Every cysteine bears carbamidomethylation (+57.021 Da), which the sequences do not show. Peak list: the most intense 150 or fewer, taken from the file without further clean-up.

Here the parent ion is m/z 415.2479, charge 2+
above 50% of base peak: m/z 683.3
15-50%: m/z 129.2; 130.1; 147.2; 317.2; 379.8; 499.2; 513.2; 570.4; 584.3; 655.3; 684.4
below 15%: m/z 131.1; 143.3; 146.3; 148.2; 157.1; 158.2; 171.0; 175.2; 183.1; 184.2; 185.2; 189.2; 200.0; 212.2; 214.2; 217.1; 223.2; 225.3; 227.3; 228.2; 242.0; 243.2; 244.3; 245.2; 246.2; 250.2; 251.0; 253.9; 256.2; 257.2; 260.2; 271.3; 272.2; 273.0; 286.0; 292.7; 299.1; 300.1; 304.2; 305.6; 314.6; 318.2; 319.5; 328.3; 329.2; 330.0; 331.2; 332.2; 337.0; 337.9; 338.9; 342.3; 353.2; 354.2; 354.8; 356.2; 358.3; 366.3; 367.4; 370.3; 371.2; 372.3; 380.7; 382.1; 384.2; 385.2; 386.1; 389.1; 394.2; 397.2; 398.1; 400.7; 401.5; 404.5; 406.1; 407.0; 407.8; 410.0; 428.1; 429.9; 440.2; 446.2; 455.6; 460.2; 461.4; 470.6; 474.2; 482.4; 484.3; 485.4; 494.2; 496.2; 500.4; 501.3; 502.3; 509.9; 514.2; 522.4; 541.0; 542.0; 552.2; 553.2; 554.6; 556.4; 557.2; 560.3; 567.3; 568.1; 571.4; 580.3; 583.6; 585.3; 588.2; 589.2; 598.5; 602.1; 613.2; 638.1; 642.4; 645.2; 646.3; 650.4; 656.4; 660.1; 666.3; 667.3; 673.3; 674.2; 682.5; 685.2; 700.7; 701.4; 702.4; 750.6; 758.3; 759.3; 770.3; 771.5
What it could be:
- RNIEAVK: 0.70
Measured neutral mass: 828.481 Da
Fragment annotation: 129.2 a1 or y1-H2O, 130.1 y1-NH3, 147.2 y1, 246.2 y2, 317.2 y3, 384.2 b3, 385.2 b3 isotope, 407.0 parent-NH3++, 513.2 b4, 514.2 b4 isotope, 567.3 b5-NH3, 584.3 b5, 585.3 b5 isotope, 655.3 y6-H2O or a6, 673.3 y6, 683.3 b6, 684.4 b6 isotope

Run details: Taxonomy: Mus musculus. Conditions of this sample: treatment: pulsed SILAC heavy lysine diet. The sample was digested using trypsin. Which fragmentation method? CID. Fragment tolerance: 0.5 m/z.